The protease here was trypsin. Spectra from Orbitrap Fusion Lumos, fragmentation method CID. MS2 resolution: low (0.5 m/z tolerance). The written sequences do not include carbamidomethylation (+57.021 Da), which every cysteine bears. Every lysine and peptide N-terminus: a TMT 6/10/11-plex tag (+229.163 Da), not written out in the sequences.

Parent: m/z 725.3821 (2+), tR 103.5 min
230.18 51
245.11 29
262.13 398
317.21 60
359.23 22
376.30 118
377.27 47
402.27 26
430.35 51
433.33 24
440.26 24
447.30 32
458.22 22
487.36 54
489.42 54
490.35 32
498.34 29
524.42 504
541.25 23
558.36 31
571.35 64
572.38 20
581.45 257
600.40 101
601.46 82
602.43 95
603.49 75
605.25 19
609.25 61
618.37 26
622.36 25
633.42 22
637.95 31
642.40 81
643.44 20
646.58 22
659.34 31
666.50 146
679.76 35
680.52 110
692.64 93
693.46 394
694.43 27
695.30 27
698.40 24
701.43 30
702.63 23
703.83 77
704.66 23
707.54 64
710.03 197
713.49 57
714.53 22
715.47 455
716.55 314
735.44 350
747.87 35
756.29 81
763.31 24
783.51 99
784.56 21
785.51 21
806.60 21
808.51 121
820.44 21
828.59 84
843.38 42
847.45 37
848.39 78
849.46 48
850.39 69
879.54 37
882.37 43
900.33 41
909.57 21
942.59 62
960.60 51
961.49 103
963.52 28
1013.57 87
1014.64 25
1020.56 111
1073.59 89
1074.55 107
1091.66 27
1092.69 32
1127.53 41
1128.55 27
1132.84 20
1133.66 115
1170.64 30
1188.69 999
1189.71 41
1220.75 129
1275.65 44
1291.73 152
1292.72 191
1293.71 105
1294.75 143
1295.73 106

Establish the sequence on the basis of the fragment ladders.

Precursor (2+) at m/z 725.3821: neutral mass 1448.750 Da.

Take water plus a proton (19.018) as the start and read the y series from the C-terminus:
y2 262.13: +243.11 = possibly D + Q, or E + N, or G + W, or R + S
y3 377.27: +115.14 = D
y5 622.36: +245.09 = possibly M + N
y6 735.44: +113.08 = L/I
y7 850.39: +114.95 = D
y8 963.52: +113.13 = L/I
y9 1020.56: +57.04 = G
y10 1133.66: +113.10 = L/I
Delta (MH+ - last y): 316.10 = S with the terminal +229.16

b series | from N-terminus | start H+ (1.007):
b1 317.21: +316.20 = S with the terminal +229.16
b2 430.35: +113.14 = L/I
b3 487.36: +57.01 = G
b4 600.40: +113.04 = L/I
b5 715.47: +115.07 = D
b6 828.59: +113.12 = L/I
b7 942.59: +114.00 = N
b8 1073.59: +131.00 = M
b9 1188.69: +115.10 = D
b10 1275.65: +86.96 = S
Step from the final b ion to the whole peptide (MH+ - H2O): 156.10 = R

We match the spectrum to SLGLDINMDSR, calculated mass 1448.750 Da. The masses do not tell L from I, so that choice is not read from the ladders.

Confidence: secure
Peak annotations: 262.13: y2 | 317.21: b1 | 377.27: y3 | 402.27: a2 | 430.35: b2 | 487.36: b3 | 600.40: b4 | 605.25: y5-NH3 | 622.36: y5 | 715.47: b5 | 735.44: y6 | 828.59: b6 | 850.39: y7 | 942.59: b7 | 963.52: y8 | 1020.56: y9 | 1073.59: b8 | 1133.66: y10 | 1170.64: b9-H2O | 1188.69: b9 | 1189.71: b9 13C | 1275.65: b10